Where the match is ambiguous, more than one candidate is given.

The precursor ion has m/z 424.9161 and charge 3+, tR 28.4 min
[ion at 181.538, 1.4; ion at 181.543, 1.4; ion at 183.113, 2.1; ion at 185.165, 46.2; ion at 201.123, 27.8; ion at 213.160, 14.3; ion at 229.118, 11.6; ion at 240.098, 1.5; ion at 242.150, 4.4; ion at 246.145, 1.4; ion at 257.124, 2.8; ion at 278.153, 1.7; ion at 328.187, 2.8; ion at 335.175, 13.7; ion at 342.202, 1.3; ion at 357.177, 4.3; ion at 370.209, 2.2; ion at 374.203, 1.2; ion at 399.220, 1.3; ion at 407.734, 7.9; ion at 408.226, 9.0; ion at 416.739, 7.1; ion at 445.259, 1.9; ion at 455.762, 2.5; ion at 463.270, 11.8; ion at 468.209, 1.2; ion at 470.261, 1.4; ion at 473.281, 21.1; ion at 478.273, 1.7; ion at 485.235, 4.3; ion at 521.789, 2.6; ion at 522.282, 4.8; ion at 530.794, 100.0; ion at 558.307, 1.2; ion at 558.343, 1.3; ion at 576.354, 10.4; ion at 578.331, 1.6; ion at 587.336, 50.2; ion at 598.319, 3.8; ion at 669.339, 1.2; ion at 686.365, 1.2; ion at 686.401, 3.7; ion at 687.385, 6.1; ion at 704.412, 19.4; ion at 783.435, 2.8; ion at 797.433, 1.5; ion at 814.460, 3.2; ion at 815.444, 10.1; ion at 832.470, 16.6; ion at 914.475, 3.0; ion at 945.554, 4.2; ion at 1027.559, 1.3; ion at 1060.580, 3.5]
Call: VLDLQQIKGMK 99%
Share of listed intensity explained: 90% | Protein match: 26S proteasome non-ATPase regulatory subunit 13 (PSMD13, Q9UNM6) | Residues whose order the peaks leave open: M10-K11
Ion assignments:
[ion at 181.538, 1.4 (unassigned); ion at 181.543, 1.4 (unassigned); ion at 183.113, 2.1 (unassigned); ion at 185.165, 46.2 (a2); ion at 201.123, 27.8 (LD-CO internal); ion at 213.160, 14.3 (b2); ion at 229.118, 11.6 (LD internal); ion at 240.098, 1.5 (unassigned); ion at 242.150, 4.4 (LQ internal); ion at 246.145, 1.4 (unassigned); ion at 257.124, 2.8 (QQ internal); ion at 278.153, 1.7 (y2); ion at 328.187, 2.8 (b3); ion at 335.175, 13.7 (y3); ion at 342.202, 1.3 (LDL internal); ion at 357.177, 4.3 (DLQ internal); ion at 370.209, 2.2 (LQQ internal); ion at 374.203, 1.2 (unassigned); ion at 399.220, 1.3 (unassigned); ion at 407.734, 7.9 (unassigned); ion at 408.226, 9.0 (y7-NH3^2); ion at 416.739, 7.1 (y7^2); ion at 445.259, 1.9 (y4-H2O); ion at 455.762, 2.5 (unassigned); ion at 463.270, 11.8 (y4); ion at 468.209, 1.2 (unassigned); ion at 470.261, 1.4 (LDLQ internal); ion at 473.281, 21.1 (y8^2); ion at 478.273, 1.7 (unassigned); ion at 485.235, 4.3 (DLQQ internal); ion at 521.789, 2.6 (y9-H2O^2); ion at 522.282, 4.8 (y9-NH3^2); ion at 530.794, 100.0 (y9^2); ion at 558.307, 1.2 (unassigned); ion at 558.343, 1.3 (unassigned); ion at 576.354, 10.4 (y5); ion at 578.331, 1.6 (y10-H2O^2); ion at 587.336, 50.2 (y10^2); ion at 598.319, 3.8 (unassigned); ion at 669.339, 1.2 (unassigned); ion at 686.365, 1.2 (unassigned); ion at 686.401, 3.7 (unassigned); ion at 687.385, 6.1 (y6-NH3); ion at 704.412, 19.4 (y6); ion at 783.435, 2.8 (unassigned); ion at 797.433, 1.5 (unassigned); ion at 814.460, 3.2 (unassigned); ion at 815.444, 10.1 (y7-NH3); ion at 832.470, 16.6 (y7); ion at 914.475, 3.0 (unassigned); ion at 945.554, 4.2 (y8); ion at 1027.559, 1.3 (unassigned); ion at 1060.580, 3.5 (y9)]

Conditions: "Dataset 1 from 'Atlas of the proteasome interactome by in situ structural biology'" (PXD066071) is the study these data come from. The sample was sourced from Homo sapiens. The sample: treatment: in situ SDA crosslinking with UV; fraction: SEC fraction 8. Protease used: trypsin. The instrument in this experiment was Orbitrap Eclipse.